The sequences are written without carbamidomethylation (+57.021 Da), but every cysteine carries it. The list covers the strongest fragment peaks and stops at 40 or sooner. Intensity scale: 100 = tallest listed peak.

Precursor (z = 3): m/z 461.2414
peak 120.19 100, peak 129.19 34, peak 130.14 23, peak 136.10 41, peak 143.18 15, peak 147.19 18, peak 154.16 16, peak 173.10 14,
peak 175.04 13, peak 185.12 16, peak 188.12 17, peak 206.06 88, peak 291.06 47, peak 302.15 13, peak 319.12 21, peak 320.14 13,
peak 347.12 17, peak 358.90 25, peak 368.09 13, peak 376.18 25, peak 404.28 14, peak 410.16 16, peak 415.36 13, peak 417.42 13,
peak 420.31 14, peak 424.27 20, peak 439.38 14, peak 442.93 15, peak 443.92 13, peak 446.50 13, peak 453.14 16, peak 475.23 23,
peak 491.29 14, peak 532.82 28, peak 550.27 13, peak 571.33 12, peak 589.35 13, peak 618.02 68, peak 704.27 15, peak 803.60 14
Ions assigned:
  120.19 immonium F
  618.02 y11^2+
  129.19 y1-H2O
  532.82 y9^2+
  475.23 y8^2+
  147.19 y1
  188.12 y3^2+ or b2-NH3
  404.28 b7^2+
  589.35 y10^2+
Top candidate: FGLDAFRAEVEK
Probability: 99%
Modifications: none
Formula: C63H96N16O19
Theoretical neutral mass: 1380.7038 Da
Precursor error: -1.0 ppm
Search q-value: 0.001
Protein match: Sulfite reductase [NADPH] hemoprotein beta-component (cysI, A9W4X6)
Observed mass: 1380.702 Da
Residues the ladder does not order: A5-R7, A8-E11

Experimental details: The sample was taken from Methylorubrum extorquens PA1. Conditions of this sample: strain: PA1; material: bacterial cells. Proteolysis: trypsin. Fragment spectra were generated by HCD and measured on Orbitrap Fusion. Fragment m/z values are accurate only to about 0.5.